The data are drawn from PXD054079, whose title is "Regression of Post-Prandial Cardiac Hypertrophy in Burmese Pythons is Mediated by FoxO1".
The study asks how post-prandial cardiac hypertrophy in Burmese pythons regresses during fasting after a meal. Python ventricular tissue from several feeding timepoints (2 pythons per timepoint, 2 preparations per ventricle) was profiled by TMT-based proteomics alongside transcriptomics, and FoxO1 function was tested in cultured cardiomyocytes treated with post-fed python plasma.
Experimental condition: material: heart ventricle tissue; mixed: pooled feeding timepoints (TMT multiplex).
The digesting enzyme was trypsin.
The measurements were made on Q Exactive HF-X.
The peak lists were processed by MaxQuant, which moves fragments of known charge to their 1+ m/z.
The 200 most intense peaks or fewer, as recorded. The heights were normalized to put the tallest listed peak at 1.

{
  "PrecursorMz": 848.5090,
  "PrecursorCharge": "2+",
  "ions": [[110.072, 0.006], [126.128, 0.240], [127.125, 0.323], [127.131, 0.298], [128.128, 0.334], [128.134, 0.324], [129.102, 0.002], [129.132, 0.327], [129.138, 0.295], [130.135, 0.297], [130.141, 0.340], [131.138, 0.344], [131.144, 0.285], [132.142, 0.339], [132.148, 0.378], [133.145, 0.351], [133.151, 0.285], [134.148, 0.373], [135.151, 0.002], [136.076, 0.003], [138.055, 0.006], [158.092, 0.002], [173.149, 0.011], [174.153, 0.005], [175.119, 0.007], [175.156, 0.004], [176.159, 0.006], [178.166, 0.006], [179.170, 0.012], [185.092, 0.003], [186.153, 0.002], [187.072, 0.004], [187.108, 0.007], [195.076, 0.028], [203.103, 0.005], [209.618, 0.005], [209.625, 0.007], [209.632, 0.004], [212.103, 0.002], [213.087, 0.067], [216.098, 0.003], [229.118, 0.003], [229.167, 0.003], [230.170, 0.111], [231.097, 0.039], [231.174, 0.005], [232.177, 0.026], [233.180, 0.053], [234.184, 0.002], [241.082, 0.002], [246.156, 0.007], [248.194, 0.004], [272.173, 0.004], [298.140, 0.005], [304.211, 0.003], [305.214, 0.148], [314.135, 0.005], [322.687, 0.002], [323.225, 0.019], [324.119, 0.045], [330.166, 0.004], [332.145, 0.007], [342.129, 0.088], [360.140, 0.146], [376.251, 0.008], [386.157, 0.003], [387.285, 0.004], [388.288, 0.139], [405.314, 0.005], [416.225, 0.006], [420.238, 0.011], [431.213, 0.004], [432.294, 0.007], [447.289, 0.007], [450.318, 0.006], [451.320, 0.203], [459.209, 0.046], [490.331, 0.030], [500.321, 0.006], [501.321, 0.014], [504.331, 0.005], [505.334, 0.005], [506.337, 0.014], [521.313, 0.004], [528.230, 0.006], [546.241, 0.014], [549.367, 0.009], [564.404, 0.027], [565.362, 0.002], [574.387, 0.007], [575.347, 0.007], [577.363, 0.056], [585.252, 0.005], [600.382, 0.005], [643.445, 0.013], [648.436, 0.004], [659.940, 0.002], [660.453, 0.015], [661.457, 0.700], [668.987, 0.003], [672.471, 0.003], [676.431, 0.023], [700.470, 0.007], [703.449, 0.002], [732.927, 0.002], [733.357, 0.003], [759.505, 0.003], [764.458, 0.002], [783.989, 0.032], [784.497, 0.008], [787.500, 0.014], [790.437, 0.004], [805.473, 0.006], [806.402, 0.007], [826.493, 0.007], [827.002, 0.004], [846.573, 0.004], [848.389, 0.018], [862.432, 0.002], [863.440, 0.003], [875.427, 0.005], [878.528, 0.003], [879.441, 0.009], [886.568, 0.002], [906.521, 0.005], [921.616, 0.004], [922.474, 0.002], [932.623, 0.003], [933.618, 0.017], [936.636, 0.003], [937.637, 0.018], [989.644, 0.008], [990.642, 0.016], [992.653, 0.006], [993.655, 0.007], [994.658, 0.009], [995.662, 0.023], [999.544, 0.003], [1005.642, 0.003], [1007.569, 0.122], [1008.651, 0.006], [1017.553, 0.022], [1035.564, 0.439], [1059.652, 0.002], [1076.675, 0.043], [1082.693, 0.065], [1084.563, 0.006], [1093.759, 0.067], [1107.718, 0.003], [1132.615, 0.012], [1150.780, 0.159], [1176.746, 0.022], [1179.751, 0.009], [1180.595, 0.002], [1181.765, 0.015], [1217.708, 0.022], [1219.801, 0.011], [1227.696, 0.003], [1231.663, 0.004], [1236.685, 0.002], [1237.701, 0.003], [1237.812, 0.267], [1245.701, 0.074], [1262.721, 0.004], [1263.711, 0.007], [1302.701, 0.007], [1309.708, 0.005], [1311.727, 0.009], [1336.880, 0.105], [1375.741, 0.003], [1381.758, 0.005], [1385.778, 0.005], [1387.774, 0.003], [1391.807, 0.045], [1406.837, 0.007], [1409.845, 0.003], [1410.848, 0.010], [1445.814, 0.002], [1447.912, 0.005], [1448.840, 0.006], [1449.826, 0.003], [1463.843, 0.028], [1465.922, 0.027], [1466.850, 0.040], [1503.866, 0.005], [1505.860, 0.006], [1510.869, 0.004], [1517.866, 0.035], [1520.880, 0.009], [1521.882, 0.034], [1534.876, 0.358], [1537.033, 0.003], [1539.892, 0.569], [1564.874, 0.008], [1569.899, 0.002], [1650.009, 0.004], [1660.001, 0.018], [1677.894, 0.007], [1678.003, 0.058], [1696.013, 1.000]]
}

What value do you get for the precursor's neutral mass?
1695.003 Da, the result of (m/z minus 1.00728) times 2.

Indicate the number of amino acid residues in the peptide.
It contains 10 residues.

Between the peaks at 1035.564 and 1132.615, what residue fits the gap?
The separation is 97.051, consistent with proline (P) at residue mass 97.053.

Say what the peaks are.
y1 +K(tmtpro) at 451.320, y2 +L at 564.404, y3 +P at 661.457, y4 +K(tmtpro) at 1093.759, y5 +G at 1150.780, y6 +S at 1237.812, y7 +V at 1336.880, y8 +E at 1465.922, y9 2+ +T at 783.989, b2 +(ac)-ST at 231.097, b3 +E at 360.140, b4 +V at 459.209, b5 +S at 546.241, b7 +GK(tmtpro) at 1035.564, b8 +P at 1132.615, b9 +L at 1245.701, y3-H2O at 643.445, y6-H2O at 1219.801, y7-H2O 2+ at 659.940, y8-H2O at 1447.912, b2-H2O at 213.087, b3-H2O at 342.129, b5-H2O at 528.230, b6-H2O at 585.252, b7-H2O at 1017.553, b9-H2O at 1227.696, a2 at 203.103, a3 at 332.145, a4 at 431.213, a7 at 1007.569, a9 at 1217.708, prec at 1696.013, VS internal at 187.108, EV internal at 229.118, TEV internal at 330.166, GK(tmtpro) internal at 490.331, SGK(tmtpro) internal at 577.363, VSGK(tmtpro) internal at 676.431, GK(tmtpro)PL internal at 700.470, whole tag at 305.214, tag reporter at 126.128, tag reporter at 127.125, tag reporter at 127.131, tag reporter at 128.128, tag reporter at 128.134, tag reporter at 129.132, tag reporter at 129.138, tag reporter at 130.135, tag reporter at 130.141, tag reporter at 131.138, tag reporter at 131.144, tag reporter at 132.142, tag reporter at 132.148, tag reporter at 133.145, tag reporter at 133.151, tag reporter at 134.148, tag reporter at 135.151, y9 2+ iso1 at 784.497

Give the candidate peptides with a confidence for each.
{"(ac)-STEVSGK(tmtpro)PLK(tmtpro)": "99%"}

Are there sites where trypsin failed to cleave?
No.